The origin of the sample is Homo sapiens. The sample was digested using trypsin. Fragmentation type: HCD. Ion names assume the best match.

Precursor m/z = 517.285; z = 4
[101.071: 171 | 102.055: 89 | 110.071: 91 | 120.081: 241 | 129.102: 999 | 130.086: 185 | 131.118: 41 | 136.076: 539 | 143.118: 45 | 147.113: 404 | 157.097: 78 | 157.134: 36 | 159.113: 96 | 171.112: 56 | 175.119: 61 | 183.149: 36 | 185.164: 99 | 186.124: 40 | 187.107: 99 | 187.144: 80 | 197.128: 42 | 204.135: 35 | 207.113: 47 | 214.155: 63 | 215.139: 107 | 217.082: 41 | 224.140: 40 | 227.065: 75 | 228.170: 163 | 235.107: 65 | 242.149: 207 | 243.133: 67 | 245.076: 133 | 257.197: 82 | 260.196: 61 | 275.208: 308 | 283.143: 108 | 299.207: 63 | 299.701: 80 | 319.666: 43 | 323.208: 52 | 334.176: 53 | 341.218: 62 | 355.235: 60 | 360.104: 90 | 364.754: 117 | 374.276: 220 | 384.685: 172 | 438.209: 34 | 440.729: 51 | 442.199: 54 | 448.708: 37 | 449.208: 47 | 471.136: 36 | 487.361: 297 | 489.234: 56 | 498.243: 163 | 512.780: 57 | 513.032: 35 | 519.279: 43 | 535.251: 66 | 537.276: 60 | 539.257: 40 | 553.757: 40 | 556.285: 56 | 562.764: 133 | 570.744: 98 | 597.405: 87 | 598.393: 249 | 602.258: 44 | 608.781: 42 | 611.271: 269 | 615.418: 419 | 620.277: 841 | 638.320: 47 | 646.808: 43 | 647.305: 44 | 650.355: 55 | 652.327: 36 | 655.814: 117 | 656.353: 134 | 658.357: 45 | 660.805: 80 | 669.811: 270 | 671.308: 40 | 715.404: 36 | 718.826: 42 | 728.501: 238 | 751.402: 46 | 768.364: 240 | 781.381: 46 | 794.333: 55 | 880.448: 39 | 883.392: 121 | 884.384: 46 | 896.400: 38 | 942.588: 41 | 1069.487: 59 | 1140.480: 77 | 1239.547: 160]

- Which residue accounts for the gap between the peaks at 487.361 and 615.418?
  With a residue mass of 128.059, glutamine (Q) matches the gap of 128.057.

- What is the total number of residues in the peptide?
  Peptide length = 18 residues.

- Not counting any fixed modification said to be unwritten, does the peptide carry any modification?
  No.

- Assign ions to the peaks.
  - y1, 147.113
- y2, 275.208
- y3, 374.276
- y4, 487.361
- y5, 615.418
- y6, 728.501
- y6++, 364.754
- y8, 942.588
- y11++, 658.357
- y17+++, 656.353
- b2, 157.097
- b5, 537.276
- b6, 638.320
- b6++, 319.666
- b7, 751.402
- b8, 880.448
- b8++, 440.729
- b9++, 498.243
- b10++, 562.764
- b11, 1239.547
- b11++, 620.277
- b12++, 669.811
- y1-NH3, 130.086
- y5-NH3, 598.393
- y5-NH3++, 299.701
- b9-H2O++, 489.234
- b10-H2O++, 553.757
- b11-H2O++, 611.271
- b12-H2O++, 660.805
- b14-H2O++, 781.381
- a2, 129.102
- a3, 257.197
- parent-H2O++++, 512.780
- internal GK, 186.124
- internal TL-CO, 187.144
- internal TL-H2O, 197.128
- internal IQ-CO, 214.155
- internal TL, 215.139
- internal ED-CO, 217.082
- internal ED-H2O, 227.065
- internal VK, 228.170
- internal IQ, 242.149
- internal LE, 243.133
- internal ED, 245.076
- internal VIQ, 341.218
- internal IQI, 355.235
- internal DED, 360.104
- internal GKDH, 438.209
- immonium Q, 101.071
- immonium E, 102.055
- immonium H, 110.071
- parent-H2O++++ isotope, 513.032

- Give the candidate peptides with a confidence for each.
  VGKDHTLEDEDVIQIVKK
Posterior probability: 0.99

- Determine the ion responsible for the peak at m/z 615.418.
  The peak at m/z 615.418 is the ion y5, which here means the last 5 residues (QIVKK), charge 1+.

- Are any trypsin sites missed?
  The number of missed sites is 2: after K3 and K17.

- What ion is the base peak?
  Identity of m/z 129.102: a2 - the first 2 residues (VG), charge 1+, minus CO.